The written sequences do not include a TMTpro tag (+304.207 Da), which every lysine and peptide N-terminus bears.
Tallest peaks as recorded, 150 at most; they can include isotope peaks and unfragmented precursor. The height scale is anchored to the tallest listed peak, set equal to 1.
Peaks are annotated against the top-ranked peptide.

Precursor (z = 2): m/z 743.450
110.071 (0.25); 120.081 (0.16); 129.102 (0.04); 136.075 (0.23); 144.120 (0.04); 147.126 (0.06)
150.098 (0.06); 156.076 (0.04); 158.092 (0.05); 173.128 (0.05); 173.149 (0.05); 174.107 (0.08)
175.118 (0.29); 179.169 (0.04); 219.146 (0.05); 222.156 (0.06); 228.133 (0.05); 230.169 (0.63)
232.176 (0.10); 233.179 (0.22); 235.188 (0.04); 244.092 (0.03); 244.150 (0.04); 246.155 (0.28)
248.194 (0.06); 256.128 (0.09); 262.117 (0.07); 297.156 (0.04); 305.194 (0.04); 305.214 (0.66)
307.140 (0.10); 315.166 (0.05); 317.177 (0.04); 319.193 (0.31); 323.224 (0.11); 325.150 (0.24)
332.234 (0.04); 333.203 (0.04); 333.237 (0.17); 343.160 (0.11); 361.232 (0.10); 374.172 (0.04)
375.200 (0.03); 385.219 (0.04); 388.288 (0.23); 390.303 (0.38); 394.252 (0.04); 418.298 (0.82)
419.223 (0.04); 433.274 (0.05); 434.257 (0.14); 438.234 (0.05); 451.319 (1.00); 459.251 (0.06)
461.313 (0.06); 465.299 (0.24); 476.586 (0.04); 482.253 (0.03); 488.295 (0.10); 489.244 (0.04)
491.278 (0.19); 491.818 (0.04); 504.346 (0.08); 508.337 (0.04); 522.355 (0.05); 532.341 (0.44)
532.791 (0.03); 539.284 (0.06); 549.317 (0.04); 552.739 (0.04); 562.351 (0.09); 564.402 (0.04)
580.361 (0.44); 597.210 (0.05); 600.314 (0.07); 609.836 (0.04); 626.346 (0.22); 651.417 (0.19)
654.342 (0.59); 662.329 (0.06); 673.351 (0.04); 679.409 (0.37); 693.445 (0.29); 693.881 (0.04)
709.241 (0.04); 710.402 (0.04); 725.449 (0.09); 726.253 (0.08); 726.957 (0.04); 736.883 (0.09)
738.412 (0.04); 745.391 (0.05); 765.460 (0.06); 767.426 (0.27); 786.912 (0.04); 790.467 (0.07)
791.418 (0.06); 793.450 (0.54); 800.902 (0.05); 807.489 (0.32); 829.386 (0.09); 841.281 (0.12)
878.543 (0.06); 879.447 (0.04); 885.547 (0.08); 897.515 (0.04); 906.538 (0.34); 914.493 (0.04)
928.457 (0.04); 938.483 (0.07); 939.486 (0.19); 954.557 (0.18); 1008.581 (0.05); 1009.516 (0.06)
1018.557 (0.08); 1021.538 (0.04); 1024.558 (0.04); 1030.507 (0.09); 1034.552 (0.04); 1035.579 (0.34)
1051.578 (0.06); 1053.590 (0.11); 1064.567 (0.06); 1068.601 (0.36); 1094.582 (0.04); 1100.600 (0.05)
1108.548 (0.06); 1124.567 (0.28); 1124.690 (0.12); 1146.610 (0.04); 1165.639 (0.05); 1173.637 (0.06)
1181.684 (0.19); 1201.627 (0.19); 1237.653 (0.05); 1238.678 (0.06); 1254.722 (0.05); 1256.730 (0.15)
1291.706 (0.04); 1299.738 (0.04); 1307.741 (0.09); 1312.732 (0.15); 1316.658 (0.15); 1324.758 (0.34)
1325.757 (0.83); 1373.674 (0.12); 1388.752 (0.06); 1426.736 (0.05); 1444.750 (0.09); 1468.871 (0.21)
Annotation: y1 at 451.319; y2 at 580.361; y3 at 693.445; y4 at 807.489; y5 at 954.557; y6 at 1068.601; b1 at 418.298; b2 at 532.341; b3 at 679.409; b4 at 793.450; b5 at 906.538; b6 at 1035.579; y2-H2O at 562.351; y4-NH3 at 790.467; y6-NH3 at 1051.578; b6-NH3 at 1018.557; a1 at 390.303; a2 at 504.346; a3 at 651.417; a4 at 765.460; a5 at 878.543; internal FNL at 375.200; internal NFNL at 489.244; immonium F at 120.081; tag ion at 305.214
Top hit: LNFNLEK
Match confidence: 0.99
PTMs: only the fixed ones; Molecular formula: C56[13C]14H114N12[15N]4O18; Intensity explained: 37%; Bond coverage: 6 of 6; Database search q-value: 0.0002; From protein: Mitochondrial calcium uniporter regulator 1 (Mcur1, Q9CXD6); Taxon: Mus musculus; Neutral mass: 1484.885 Da; Order not shown by the fragments: none

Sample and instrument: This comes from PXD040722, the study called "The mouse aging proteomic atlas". Derived from Mus musculus. Sample conditions: strain: C57BL/6J; genotype: wild type; mixed in run: ages 6, 15, 24 and 30 months. The digesting enzyme was trypsin. Mass spectrometer used: Orbitrap Fusion Lumos.